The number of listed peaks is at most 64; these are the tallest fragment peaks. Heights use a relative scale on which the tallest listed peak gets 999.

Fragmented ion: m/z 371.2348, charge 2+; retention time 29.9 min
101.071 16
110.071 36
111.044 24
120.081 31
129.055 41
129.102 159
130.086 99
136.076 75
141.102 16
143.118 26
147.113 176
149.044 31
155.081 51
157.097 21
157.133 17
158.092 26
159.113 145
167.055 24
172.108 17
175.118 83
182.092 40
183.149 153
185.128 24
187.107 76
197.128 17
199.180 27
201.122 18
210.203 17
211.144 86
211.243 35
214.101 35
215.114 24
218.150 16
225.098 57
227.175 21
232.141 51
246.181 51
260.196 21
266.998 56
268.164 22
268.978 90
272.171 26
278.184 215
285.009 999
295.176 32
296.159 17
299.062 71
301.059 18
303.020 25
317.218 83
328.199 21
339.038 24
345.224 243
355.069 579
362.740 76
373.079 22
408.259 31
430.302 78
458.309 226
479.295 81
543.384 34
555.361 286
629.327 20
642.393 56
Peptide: VSPLIGR (0.99)
PTMs: none
Chemical formula: C33H60N10O9
Precursor mass error: +0.8 ppm
Share of listed intensity explained: 27%
Bonds covered: 6 of 6
From protein: Sideroflexin-1 (Sfxn1, Q99JR1)
Assignments:
158.09  y1-NH3
159.11  a2
175.12  y1
187.11  b2
215.11  y2-NH3
232.14  y2
278.18  y5²⁺
328.20  y3-NH3
345.22  y3
458.31  y4
555.36  y5
642.39  y6

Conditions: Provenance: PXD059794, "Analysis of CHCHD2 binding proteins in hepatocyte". Material from Mus musculus was analysed. The study seeks proteins that bind CHCHD2 in liver cells. Human CHCHD2 was overexpressed in primary mouse hepatocytes by adenovirus, and lysates were immunoprecipitated with an anti-CHCHD2 antibody or with rabbit IgG as a control. Bound proteins were identified by proteomics. The digest was prepared with trypsin. These spectra were measured on Q Exactive HF.